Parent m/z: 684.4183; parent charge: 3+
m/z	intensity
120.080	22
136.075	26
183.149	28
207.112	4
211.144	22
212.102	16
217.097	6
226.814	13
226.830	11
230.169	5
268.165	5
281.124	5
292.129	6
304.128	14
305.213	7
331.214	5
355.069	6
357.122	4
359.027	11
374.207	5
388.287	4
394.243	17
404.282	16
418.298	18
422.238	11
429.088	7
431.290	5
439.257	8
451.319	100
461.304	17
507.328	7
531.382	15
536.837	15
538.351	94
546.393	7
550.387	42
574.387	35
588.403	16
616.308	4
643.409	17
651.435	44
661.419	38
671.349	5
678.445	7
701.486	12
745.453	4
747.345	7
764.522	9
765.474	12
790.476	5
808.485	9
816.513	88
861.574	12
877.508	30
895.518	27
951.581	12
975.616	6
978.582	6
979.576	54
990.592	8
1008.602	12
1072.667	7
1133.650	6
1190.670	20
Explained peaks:
m/z 451.319: y1
m/z 538.351: y2
m/z 651.435: y3
m/z 764.522: y4
m/z 861.574: y5
m/z 431.290: y5++
m/z 975.616: y7
m/z 1072.667: y8
m/z 536.837: y8++
m/z 418.298: b1
m/z 531.382: b2
m/z 588.403: b3
m/z 701.486: b4
m/z 816.513: b5
m/z 979.576: b6
m/z 1133.650: b8
m/z 1190.670: b9
m/z 951.581: a6
m/z 183.149: internal PL-CO
m/z 211.144: internal PL
m/z 212.102: internal PGG
m/z 268.165: internal GPL
m/z 422.238: internal PGGPL
m/z 136.075: immonium Y
m/z 305.213: whole tag
Possible peptides:
* (+304.21)-LLGLDYPGGPLLSK(+304.21) (confidence 99%)
Formula: C84[13C]14H161N17[15N]4O25 | Monoisotopic mass: 2050.2324 Da | Precursor error: +0.3 ppm | Explained intensity: 58% | Cleavages seen: 13 of 13 | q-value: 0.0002 | Order taken from the database: none
Probable second peptide in the scan: (+304.21)-VGLSFSLPIYQGGMVNSQVK(+304.21), charge 4, m/z 683.89; its peaks: b2 461.304, y2 550.387, b3 574.387, b4 661.419, y3 678.445, y4 765.474, b5 808.485, b6 895.518, y6 978.582, b7 1008.602

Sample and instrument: Digestion of the proteins employed trypsin. Spectrometer: Orbitrap Fusion Lumos.